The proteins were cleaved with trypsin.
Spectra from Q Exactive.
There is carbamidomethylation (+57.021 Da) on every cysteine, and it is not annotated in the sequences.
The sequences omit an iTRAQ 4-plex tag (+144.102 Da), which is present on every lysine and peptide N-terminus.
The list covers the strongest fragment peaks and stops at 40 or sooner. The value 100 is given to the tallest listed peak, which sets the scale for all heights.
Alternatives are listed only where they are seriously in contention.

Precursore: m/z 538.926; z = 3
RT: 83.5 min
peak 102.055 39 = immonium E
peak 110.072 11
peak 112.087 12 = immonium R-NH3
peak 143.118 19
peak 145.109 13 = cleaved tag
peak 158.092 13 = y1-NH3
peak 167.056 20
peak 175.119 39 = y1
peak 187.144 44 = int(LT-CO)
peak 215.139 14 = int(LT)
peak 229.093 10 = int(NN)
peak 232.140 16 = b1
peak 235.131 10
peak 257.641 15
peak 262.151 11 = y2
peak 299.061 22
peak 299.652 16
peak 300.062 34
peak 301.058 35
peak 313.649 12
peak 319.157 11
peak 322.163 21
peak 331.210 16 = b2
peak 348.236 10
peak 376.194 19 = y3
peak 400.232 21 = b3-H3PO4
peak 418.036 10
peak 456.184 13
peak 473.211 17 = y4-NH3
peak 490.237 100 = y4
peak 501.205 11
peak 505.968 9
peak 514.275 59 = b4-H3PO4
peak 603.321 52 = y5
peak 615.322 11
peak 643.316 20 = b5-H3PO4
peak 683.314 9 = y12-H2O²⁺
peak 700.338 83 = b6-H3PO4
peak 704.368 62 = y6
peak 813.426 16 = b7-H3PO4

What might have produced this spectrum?
SVS(ph)NEGLTLNNSR (confident)

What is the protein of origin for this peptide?
Calmodulin-regulated spectrin-associated protein 2 (Camsap2, Q8C1B1), residues 437 to 449.

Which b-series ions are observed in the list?
b1 and b2.

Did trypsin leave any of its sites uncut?
Missed sites: 0.